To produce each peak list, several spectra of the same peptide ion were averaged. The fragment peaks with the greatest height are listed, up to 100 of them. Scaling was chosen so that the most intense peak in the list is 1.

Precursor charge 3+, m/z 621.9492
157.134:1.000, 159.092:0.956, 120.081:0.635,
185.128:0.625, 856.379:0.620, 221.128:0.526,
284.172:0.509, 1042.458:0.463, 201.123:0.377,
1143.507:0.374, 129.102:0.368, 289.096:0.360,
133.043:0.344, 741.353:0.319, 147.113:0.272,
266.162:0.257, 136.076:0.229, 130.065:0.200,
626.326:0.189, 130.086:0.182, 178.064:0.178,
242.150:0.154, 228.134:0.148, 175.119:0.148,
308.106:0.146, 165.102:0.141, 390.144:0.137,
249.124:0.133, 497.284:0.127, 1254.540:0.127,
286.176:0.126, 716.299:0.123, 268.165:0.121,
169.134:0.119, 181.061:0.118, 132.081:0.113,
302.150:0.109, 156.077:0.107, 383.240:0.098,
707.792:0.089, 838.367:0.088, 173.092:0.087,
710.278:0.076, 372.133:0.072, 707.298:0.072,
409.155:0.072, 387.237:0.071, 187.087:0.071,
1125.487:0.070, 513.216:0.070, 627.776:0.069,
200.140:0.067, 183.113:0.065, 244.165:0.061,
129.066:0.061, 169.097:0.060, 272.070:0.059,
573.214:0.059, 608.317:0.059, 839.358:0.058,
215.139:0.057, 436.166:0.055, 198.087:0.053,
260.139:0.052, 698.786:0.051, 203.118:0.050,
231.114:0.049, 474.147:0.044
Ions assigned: 147.11 is y1 +K; 284.17 is y2 +H; 383.24 is y3 +V; 497.28 is y4 +N; 626.33 is y5 +E; 741.35 is y6 +D; 856.38 is y7 +D; 1042.46 is y8 +W; 1143.51 is y9 +T; 716.30 is y11^2 +C(+57.02)Q; 185.13 is b2 +LA; 286.18 is b3 +T; 129.10 is y1-H2O; 130.09 is y1-NH3; 266.16 is y2-H2O; 608.32 is y5-H2O; 838.37 is y7-H2O; 839.36 is y7-NH3; 513.22 is y8-NH3^2; 1125.49 is y9-H2O; 1254.54 is y10-NH3; 627.78 is y10-NH3^2; 707.30 is y11-H2O^2; 707.79 is y11-NH3^2; 268.17 is b3-H2O; 157.13 is a2; 173.09 is AT internal; 221.13 is TF-CO internal; 231.11 is TF-H2O internal; 249.12 is TF internal; 289.10 is C(+57.02)Q internal; 308.11 is FC(+57.02) internal; 372.13 is C(+57.02)QT-H2O internal; 390.14 is C(+57.02)QT internal; 409.16 is TFC(+57.02) internal; 436.17 is FC(+57.02)Q internal; 474.15 is DDEN internal; 120.08 is Imm-F; 133.04 is Imm-C(cam); 159.09 is Imm-W
Likeliest peptide: LATFC(+57.02)QTWDDENVHK [99%]
Elemental formula: C81H118N22O27S
Intensity explained: 77%
Backbone bonds with an ion: 12 of 14

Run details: Species: Escherichia coli. Tandem mass spectra were obtained by HCD.